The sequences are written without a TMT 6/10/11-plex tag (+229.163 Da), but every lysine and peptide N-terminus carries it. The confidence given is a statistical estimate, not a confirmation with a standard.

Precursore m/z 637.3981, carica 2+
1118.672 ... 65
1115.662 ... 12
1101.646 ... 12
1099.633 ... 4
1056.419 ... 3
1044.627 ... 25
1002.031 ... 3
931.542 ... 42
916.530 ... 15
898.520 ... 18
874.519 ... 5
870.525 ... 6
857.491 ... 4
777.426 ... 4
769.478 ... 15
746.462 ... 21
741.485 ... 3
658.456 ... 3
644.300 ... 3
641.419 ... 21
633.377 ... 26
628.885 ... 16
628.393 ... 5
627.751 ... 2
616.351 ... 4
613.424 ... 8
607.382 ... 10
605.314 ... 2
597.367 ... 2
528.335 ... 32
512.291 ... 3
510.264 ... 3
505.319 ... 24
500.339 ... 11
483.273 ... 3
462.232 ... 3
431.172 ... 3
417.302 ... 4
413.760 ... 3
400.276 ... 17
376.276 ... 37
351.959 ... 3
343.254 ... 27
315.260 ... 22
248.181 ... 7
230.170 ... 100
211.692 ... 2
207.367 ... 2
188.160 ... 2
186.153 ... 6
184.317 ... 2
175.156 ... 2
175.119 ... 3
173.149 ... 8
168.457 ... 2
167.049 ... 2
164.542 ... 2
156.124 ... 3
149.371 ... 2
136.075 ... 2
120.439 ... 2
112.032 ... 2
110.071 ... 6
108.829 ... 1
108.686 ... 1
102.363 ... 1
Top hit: LGQLQEK (prob. 0.99)
Modified residues: only the fixed ones
Theoretical neutral mass: 1272.7807 Da
Matched intensity: 65%
Observed mass: 1272.782 Da
Annotated peaks: {"y(1)": 376.28, "y(2)": 505.32, "y(3)": 633.38, "y(4)": 746.46, "y(5)": 874.52, "y(6)": 931.54, "b(1)": 343.25, "b(2)": 400.28, "b(3)": 528.34, "b(4)": 641.42, "b(5)": 769.48, "b(6)": 898.52, "y(3)-NH3": 616.35, "y(5)-NH3": 857.49, "a(1)": 315.26, "a(3)": 500.34, "a(4)": 613.42, "a(5)": 741.49, "a(6)": 870.53, "precursor-H2O++": 628.39, "precursor-NH3++": 628.89, "intact tag": 230.17}

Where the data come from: Species of origin: Canis lupus familiaris. Experimental condition: strain: MDCK-II. Digestion: trypsin. The instrument used was Orbitrap Fusion Lumos.